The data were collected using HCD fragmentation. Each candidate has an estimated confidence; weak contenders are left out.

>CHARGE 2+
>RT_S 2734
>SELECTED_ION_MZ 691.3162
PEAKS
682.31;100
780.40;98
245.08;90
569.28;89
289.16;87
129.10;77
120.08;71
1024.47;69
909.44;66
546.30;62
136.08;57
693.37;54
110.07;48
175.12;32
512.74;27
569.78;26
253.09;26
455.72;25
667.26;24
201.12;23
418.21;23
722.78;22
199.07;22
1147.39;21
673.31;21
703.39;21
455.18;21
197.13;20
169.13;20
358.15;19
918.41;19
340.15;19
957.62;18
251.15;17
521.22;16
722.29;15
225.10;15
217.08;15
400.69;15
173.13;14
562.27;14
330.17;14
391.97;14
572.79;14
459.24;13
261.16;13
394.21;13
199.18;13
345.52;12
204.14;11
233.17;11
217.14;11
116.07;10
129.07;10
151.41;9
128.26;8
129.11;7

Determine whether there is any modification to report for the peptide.
No, there is none to report.

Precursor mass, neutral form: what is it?
Multiplying (m/z − 1.00728) by 2 gives a neutral mass of 1380.618 Da.

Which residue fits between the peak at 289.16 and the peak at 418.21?
The gap is 129.05, which matches glutamate (E), residue mass 129.04.

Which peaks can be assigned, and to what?
120.08	imm. F
175.12	y1
217.08	a2
245.08	b2
289.16	y2
330.17	a3
340.15	b3-H2O
418.21	y3
455.18	b4-H2O
512.74	y8++
546.30	y4
569.28	y9++
682.31	p-H2O++
693.37	y5
780.40	y6
909.44	y7
1024.47	y8

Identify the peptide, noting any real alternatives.
EDLDESFKENR
Certainty: secure, 99%